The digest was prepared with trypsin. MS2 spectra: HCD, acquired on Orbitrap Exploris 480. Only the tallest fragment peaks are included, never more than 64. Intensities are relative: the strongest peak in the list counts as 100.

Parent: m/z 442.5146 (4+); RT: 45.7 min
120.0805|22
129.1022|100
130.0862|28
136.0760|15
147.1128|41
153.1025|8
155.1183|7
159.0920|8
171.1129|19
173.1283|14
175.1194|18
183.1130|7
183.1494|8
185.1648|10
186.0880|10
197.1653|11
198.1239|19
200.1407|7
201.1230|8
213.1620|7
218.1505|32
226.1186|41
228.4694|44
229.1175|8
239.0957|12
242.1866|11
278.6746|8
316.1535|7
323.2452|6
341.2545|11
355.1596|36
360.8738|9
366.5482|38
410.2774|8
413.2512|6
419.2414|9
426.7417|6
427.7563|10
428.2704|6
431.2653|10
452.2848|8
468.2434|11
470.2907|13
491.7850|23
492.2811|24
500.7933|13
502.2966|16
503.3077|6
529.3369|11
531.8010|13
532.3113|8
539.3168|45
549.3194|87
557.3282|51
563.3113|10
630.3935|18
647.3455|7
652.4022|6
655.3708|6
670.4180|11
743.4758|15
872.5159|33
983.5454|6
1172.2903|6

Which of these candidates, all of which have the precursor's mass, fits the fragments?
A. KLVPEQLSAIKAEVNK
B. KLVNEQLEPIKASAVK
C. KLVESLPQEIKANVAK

KLVESLPQEIKANVAK, candidate C. In terms of matched b and y ions, the counts are 4 for A, 4 for B and 15 for C.

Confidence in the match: 99%
Fragment ions:
129.1022,y1-H2O
130.0862,y1-NH3
147.1128,y1
171.1129,int. VA
185.1648,int. LV-CO
186.0880,int. AN
198.1239,int. PQ-CO
200.1407,y2-H2O
201.1230,y2-NH3
213.1620,int. LV
218.1505,y2
226.1186,int. PQ
229.1175,int. VE
242.1866,b2
323.2452,b3-H2O
341.2545,b3
355.1596,int. PQE
366.5482,y10^3
413.2512,y4-H2O
427.7563,y8-H2O^2
431.2653,y4
452.2848,b4-H2O
468.2434,int. LPQE
470.2907,b4
491.7850,y9-H2O^2
492.2811,y9-NH3^2
500.7933,y9^2
502.2966,y5
529.3369,a5
539.3168,b5-H2O
549.3194,y10^2
557.3282,b5
630.3935,y6
652.4022,b6-H2O
670.4180,b6
743.4758,y7
872.5159,y8
983.5454,y9-NH3